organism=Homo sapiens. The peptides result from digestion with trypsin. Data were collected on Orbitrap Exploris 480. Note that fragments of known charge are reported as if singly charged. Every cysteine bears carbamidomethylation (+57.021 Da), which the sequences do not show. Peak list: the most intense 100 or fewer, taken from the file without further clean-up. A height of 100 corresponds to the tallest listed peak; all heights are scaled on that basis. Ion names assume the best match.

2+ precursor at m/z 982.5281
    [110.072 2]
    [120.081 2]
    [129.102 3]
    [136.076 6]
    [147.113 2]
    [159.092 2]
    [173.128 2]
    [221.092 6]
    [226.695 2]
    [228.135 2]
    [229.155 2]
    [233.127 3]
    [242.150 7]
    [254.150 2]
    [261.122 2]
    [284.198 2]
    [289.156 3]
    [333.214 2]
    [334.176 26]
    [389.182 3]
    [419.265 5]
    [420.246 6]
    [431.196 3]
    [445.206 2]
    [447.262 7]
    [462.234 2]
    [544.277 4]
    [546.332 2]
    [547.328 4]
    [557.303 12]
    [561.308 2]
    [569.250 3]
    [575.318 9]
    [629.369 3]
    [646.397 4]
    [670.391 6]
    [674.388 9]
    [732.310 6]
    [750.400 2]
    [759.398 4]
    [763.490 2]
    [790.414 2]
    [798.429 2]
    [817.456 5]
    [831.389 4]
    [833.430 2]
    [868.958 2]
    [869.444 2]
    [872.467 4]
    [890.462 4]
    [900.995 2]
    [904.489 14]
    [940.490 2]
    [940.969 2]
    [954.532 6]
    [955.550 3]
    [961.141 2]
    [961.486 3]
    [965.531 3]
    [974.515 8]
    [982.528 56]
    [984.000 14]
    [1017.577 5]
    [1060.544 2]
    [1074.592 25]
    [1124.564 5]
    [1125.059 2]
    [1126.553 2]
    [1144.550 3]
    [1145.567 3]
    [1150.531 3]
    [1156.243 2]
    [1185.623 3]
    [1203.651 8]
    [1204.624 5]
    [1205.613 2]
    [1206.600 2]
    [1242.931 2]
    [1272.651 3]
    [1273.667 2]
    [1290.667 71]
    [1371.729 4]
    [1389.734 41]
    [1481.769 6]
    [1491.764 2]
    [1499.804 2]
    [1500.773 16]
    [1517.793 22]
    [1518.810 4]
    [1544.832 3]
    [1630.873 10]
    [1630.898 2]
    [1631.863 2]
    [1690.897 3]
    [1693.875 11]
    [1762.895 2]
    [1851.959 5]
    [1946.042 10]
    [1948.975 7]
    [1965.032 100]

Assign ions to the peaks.
y1 (147.113); y3 (333.214); y4 (420.246); y5 (557.303); y6 (670.391); y7 (817.456); y8 (904.489); y9 (1017.577); y10 (1074.592); y12 (1290.667); y13 (1389.734); y14 (1517.793); y14²⁺ (759.398); y15 (1630.873); y17²⁺ (900.995); b2 (221.092); b3 (334.176); b4 (447.262); b5 (575.318); b6 (674.388); b8 (890.462); y1-H2O (129.102); y2-NH3 (229.155); y11-H2O (1185.623); y12-H2O (1272.651); y13-H2O (1371.729); y14-NH3 (1500.773); y14-H2O²⁺ (750.400); a4 (419.265); a6 (646.397); prec²⁺ (982.528); QV internal (228.135); LQ internal (242.150); GLL internal (284.198); H immonium (110.072); F immonium (120.081); Y immonium (136.076); y15 M+1 (1631.863)

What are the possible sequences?
- YGLLQVSEGLSFLHSSVK (confidence 0.99)

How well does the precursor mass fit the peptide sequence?
The theoretical m/z is 982.5280, which gives an error of +0.1 ppm.

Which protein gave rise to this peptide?
SCY1-like protein 2 (SCYL2, Q6P3W7), residues 156 to 173.